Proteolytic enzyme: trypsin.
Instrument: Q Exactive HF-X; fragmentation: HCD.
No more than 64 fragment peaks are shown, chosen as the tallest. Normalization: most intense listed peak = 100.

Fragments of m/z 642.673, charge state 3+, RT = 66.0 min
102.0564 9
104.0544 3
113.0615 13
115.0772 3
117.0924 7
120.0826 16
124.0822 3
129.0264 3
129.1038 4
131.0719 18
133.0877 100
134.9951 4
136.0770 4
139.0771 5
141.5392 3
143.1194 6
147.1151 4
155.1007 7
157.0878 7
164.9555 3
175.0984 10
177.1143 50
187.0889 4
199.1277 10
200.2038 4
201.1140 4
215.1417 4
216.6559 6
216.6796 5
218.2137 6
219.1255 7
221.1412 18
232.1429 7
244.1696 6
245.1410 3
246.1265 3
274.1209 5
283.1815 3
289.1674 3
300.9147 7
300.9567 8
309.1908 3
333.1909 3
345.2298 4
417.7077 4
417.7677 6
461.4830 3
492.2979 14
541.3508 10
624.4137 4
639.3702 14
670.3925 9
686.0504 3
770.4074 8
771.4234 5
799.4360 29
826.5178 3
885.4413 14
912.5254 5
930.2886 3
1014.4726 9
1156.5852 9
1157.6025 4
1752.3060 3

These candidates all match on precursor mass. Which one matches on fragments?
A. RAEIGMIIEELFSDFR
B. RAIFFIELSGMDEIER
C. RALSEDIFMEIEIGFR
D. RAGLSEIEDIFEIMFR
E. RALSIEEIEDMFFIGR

Choose E, RALSIEEIEDMFFIGR. Matched ions (b and y): 2 for A, 1 for B, 2 for C, 1 for D and 12 for E.

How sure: secure, 99%
Explained peaks:
- y2, 232.1429
- y3, 345.2298
- y4, 492.2979
- y5, 639.3702
- y6, 770.4074
- y7, 885.4413
- y8, 1014.4726
- b5, 541.3508
- b6, 670.3925
- b7, 799.4360
- b8, 912.5254
- b10, 1156.5852
- imm E, 102.0564
- imm M, 104.0544
- imm F, 120.0826